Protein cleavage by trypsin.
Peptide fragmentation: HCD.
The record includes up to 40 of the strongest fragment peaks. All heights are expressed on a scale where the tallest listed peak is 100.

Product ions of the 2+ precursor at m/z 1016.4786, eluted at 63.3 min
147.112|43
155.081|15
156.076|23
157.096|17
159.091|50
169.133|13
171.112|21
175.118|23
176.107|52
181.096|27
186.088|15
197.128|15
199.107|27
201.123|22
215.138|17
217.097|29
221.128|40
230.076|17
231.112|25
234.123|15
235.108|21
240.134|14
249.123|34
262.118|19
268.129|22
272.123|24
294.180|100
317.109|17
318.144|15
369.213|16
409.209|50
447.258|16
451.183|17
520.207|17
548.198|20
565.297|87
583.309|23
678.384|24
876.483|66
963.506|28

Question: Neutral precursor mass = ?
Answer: It comes to 2030.943 Da, via (m/z − 1.00728) × 2.

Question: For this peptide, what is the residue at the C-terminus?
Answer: K, lysine.

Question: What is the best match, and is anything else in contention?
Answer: FTSDNFEDLSPTIGVDFK (confidence 99%)

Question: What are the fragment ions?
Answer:
  147.112 y1
  157.096 internal GV
  171.112 internal IG
  181.096 internal PT-H2O
  197.128 internal TI-H2O
  199.107 internal PT
  201.123 internal LS
  215.138 internal TI
  221.128 a2
  230.076 internal DN
  231.112 b2-H2O
  234.123 internal NF-CO
  249.123 b2
  262.118 internal NF
  272.123 internal GVD
  294.180 y2
  317.109 internal SDN
  318.144 b3-H2O
  369.213 internal PTIG
  409.209 y3
  451.183 b4
  548.198 b5-NH3
  565.297 y5
  583.309 internal PTIGVD
  678.384 y6
  876.483 y8
  963.506 y9